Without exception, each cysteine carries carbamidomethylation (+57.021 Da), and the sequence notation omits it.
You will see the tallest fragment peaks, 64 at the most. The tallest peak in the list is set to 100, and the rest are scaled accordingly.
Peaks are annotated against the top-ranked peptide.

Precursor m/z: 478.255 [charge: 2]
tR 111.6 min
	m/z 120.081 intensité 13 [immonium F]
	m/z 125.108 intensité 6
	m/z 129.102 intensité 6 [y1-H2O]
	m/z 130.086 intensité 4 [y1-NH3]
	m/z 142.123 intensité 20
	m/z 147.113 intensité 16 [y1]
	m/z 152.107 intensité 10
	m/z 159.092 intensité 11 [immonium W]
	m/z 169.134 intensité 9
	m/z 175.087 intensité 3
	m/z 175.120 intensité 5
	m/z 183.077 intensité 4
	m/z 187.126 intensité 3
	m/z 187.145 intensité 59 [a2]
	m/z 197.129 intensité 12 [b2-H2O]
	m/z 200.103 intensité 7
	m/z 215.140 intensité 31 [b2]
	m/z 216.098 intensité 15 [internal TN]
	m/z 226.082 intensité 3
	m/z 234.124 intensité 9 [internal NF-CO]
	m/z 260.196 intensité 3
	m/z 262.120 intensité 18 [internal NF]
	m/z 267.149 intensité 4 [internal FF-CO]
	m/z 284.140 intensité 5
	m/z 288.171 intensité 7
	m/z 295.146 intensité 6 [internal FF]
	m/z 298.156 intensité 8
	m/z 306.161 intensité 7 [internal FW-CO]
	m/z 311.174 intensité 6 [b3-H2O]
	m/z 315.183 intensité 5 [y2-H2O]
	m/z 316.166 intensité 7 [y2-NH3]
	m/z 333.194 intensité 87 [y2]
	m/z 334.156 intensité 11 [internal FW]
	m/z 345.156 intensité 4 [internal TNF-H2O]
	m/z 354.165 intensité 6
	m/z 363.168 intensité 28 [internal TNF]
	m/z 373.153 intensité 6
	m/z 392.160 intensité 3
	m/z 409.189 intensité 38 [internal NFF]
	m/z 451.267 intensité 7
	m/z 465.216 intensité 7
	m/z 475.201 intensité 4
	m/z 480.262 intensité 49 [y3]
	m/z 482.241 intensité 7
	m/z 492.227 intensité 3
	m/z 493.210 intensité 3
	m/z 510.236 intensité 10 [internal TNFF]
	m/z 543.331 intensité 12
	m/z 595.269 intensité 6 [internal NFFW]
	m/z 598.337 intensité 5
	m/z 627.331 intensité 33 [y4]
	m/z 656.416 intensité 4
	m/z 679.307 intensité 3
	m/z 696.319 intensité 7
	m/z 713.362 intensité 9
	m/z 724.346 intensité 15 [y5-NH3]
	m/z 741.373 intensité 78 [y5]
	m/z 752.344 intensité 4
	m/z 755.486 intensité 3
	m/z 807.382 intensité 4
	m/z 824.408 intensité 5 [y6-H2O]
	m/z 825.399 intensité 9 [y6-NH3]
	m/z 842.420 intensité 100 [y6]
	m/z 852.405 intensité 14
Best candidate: LTNFFWK (0.99)
Mods: none
Formula: C49H66N10O10
Calculated monoisotopic mass: 954.4963 Da
Share of listed intensity explained: 78%
Cleavages seen: 6 of 6
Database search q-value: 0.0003
Taxon: Caenorhabditis elegans
Precursor neutral mass: 954.495 Da

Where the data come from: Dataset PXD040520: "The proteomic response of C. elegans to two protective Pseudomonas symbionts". Organism of origin: Caenorhabditis elegans. Experimental condition: material: whole body; genotype: wild type; treatment: Escherichia coli OP50 (control); time: 12 h post L4 (young adult); medium: peptone-free medium plates. The protease here was trypsin. MS2 spectra: HCD, acquired on Orbitrap Fusion Lumos.